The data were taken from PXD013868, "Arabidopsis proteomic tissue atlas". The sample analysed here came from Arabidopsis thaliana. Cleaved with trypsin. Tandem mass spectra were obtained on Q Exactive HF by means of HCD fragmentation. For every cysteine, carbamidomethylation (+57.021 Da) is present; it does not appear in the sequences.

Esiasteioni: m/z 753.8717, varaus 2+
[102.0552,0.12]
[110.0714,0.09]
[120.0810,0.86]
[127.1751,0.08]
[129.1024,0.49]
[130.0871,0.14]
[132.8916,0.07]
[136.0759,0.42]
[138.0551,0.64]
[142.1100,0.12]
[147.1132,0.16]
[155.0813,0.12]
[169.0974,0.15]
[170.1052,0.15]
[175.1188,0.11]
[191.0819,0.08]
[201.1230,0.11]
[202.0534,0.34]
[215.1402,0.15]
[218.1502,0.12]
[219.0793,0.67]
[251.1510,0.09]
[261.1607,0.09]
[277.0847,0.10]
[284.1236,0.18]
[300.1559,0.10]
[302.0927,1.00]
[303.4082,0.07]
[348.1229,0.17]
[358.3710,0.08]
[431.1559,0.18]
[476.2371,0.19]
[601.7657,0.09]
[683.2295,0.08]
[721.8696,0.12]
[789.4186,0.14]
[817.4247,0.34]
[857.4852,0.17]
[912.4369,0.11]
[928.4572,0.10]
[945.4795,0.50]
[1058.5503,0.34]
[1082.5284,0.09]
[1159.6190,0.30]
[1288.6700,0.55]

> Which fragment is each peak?
102.06 [Imm-E] | 129.10 [y1-H2O] | 130.09 [y1-NH3] | 147.11 [y1] | 155.08 [b2-CH4SO] | 191.08 [a2] | 201.12 [y2-NH3] | 218.15 [y2] | 219.08 [b2] | 284.12 [b3-CH4SO] | 348.12 [b3] | 431.16 [b4-H2O] | 476.24 [y4] | 721.87 [parent-CH4SO++] | 817.42 [y7] | 928.46 [y8-NH3] | 945.48 [y8] | 1159.62 [y10] | 1288.67 [y11]

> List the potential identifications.
AM[Oxidation]ETIQDLIEEAK [very high]

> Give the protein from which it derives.
(thale cress) hypothetical protein (AT9943_LOCUS6838, A0A7G2E6M3), residues 3 to 15 (other genes whose proteins hold it: 3).

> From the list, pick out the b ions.
b2 and b3.

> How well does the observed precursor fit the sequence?
With a calculated m/z of 753.8714, the error comes to +0.3 ppm.

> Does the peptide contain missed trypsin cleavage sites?
Missed cleavages: none.